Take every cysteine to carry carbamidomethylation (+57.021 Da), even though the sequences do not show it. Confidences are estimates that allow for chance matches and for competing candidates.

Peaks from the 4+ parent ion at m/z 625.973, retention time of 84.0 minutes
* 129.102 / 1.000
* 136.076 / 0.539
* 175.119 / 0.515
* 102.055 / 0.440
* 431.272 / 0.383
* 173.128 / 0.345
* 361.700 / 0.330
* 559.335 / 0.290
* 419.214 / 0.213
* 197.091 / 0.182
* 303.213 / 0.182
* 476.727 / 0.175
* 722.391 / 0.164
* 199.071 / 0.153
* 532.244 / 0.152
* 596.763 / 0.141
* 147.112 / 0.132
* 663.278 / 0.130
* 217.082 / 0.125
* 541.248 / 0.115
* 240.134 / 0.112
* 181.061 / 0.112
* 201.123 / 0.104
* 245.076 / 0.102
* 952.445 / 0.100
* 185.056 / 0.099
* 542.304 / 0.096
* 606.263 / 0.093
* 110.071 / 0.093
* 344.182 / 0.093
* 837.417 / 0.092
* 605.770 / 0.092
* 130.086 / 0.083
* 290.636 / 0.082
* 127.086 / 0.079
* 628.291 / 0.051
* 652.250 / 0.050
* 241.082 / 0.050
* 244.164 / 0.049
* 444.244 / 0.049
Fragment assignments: none
Hits: no peptide assigned
Precursor neutral mass: 2499.863 Da

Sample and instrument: The sample was obtained from Homo sapiens. Experimental condition: health: multiple myeloma; strain: AMO-1; extract: phosphopeptide enrichment (Fe3+-IMAC). The proteins were cleaved with trypsin. Peptides were fragmented with HCD and the spectra were recorded on Q Exactive Plus.